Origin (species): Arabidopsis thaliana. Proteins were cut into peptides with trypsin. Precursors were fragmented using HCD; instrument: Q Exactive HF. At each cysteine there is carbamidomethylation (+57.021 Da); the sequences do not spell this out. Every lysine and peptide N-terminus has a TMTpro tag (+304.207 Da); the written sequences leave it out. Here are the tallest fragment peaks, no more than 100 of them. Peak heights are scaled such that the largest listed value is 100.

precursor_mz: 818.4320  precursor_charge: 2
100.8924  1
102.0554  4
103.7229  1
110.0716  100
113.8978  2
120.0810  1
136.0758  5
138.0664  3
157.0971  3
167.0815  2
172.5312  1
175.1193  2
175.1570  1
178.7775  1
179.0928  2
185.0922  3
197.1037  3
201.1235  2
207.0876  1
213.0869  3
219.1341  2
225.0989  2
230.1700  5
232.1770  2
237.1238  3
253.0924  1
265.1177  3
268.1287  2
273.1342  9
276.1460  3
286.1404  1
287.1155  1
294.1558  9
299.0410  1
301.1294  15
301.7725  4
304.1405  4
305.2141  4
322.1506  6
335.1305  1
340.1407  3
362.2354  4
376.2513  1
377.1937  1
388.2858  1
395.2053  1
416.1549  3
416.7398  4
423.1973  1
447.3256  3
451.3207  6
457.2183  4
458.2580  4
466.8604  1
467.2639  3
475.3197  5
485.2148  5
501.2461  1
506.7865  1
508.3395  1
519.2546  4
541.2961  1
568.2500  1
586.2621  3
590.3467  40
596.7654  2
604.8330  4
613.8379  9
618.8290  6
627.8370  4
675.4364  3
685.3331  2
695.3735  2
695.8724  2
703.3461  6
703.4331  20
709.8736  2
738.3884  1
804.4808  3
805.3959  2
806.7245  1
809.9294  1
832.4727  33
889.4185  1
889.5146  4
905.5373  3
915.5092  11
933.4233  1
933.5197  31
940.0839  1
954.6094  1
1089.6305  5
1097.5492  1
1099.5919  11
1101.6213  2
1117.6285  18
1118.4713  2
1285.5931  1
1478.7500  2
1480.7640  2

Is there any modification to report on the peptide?
Nope.

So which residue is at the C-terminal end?
V (valine).

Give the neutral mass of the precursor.
Neutral mass: 1634.849 Da; formula: (m/z − 1.00728) × 2.

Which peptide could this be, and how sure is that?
{"GLDIETPSHYTV": "99%"}

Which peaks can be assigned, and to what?
102.0554 is imm. E, 110.0716 is imm. H, 136.0758 is imm. Y, 157.0971 is internal PS-28, 167.0815 is internal PS-18, 185.0922 is internal PS, 197.1037 is internal SH-28, 201.1235 is y2-18, 207.0876 is internal SH-18, 219.1341 is y2, 225.0989 is internal SH, 237.1238 is internal YT-28, 265.1177 is internal YT, 268.1287 is internal TPS-18, 273.1342 is internal HY-28, 286.1404 is internal TPS, 301.1294 is internal HY, 304.1405 is internal PSH-18, 305.2141 is whole tag, 322.1506 is internal PSH, 362.2354 is b1, 423.1973 is internal TPSH, 447.3256 is a2, 475.3197 is b2, 485.2148 is internal PSHY, 501.2461 is y4-18, 519.2546 is y4, 586.2621 is internal PSHYT, 590.3467 is b3, 618.8290 is b9-18^2+, 627.8370 is b9^2+, 675.4364 is a4, 685.3331 is y6-18, 703.3461 is y6, 703.4331 is b4, 804.4808 is a5, 832.4727 is b5, 915.5092 is b6-18, 933.4233 is y8, 933.5197 is b6, 1099.5919 is b8-18

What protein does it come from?
ATPase 2, plasma membrane-type (AHA2, P19456), residues 937 to 948; it is shared, with other genes numbering 1.

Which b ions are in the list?
b1, b2, b3, b4, b5, b6 and b9.

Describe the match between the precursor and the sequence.
The mass error is +1.1 ppm, as the calculated m/z is 818.4311.